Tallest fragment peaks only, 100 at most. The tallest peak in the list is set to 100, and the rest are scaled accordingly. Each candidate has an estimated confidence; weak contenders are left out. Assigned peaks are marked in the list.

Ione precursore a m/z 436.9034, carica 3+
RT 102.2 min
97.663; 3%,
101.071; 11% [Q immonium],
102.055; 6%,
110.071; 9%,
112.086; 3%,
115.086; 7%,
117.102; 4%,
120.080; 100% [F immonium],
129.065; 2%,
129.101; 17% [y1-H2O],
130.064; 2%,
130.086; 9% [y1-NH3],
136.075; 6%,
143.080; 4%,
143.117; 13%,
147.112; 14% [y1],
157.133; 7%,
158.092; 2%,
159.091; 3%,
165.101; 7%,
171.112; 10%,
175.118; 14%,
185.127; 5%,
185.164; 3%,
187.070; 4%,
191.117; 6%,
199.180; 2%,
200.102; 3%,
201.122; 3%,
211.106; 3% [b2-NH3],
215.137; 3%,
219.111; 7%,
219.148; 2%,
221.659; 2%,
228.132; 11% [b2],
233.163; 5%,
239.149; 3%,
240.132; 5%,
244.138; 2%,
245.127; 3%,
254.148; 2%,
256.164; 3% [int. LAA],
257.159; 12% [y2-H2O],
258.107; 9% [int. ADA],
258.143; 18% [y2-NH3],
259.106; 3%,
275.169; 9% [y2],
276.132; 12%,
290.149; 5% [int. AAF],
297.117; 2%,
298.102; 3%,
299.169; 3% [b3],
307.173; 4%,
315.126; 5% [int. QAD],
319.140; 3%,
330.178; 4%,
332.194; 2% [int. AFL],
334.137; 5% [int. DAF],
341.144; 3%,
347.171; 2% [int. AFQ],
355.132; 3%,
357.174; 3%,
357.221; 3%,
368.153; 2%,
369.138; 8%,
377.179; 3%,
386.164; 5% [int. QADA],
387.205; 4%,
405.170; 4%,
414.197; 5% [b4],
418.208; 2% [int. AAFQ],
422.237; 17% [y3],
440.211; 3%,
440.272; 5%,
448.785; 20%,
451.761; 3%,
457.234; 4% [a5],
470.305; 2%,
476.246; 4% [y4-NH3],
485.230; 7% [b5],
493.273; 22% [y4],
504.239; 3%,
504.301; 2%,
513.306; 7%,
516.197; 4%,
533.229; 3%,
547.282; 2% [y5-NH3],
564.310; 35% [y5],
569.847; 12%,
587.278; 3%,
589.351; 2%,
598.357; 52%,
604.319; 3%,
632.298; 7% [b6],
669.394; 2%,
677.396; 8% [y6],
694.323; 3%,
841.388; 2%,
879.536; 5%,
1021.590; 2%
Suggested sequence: VQADAFLAAFQK
Probability correct: 99%
Other candidates: -
Precursor mass error: +0.8 ppm; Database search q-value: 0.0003; Precursor neutral mass: 1307.688 Da

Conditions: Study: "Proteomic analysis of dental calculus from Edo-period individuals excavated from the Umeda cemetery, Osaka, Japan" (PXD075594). The sample: organism: Homo sapiens; material: dental calculus (archaeological). Enzymatic digestion was performed using trypsin. Recorded with HCD fragmentation (instrument: Q Exactive Plus).